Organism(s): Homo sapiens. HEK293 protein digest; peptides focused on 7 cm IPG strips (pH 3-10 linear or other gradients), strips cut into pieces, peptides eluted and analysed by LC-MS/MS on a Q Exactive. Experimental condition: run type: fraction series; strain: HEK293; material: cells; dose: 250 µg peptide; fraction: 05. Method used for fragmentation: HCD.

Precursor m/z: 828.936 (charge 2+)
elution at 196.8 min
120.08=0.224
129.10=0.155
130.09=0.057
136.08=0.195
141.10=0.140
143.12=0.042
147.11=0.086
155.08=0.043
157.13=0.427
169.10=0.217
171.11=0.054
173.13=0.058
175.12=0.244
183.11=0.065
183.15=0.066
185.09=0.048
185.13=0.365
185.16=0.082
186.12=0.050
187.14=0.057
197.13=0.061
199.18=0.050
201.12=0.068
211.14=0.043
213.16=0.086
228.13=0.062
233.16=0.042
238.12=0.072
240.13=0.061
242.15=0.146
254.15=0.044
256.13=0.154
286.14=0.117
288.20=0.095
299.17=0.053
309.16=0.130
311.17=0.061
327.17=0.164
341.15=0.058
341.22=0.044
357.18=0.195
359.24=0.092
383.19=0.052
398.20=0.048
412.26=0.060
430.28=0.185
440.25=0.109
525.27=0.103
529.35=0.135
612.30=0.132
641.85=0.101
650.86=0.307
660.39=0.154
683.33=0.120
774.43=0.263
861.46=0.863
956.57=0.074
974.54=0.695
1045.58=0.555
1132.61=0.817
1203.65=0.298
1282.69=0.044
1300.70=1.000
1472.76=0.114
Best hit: ALGDPASALSNMVAALR, almost certain, 99%
Modified residues: none | Monoisotopic mass: 1655.8665 Da | Source protein: Fatty acid synthase (FASN, P49327) | Organism: Homo sapiens | Observed mass: 1655.857 Da
Peak identities: 141.10 int. PA-CO | 143.12 int. LG-CO | 157.13 a(2) | 169.10 int. PA | 171.11 int. LG | 173.13 int. LS-CO | 175.12 y(1) | 183.11 int. LS-H2O | 185.13 b(2) | 201.12 int. LS | 238.12 int. PAS-H2O | 242.15 b(3) | 256.13 int. PAS | 286.14 int. LGD | 288.20 y(2) | 327.17 int. PASA | 341.15 int. GDPA | 357.18 b(4) | 359.24 y(3) | 383.19 int. LGDP | 430.28 y(4) | 440.25 int. PASAL | 525.27 b(6) | 529.35 y(5) | 612.30 b(7) | 641.85 y(13)-H2O++ | 650.86 y(13)++ | 660.39 y(6) | 683.33 b(8) | 774.43 y(7) | 861.46 y(8) | 974.54 y(9) | 1045.58 y(10) | 1132.61 y(11) | 1203.65 y(12) | 1282.69 y(13)-H2O | 1300.70 y(13) | 1472.76 y(15)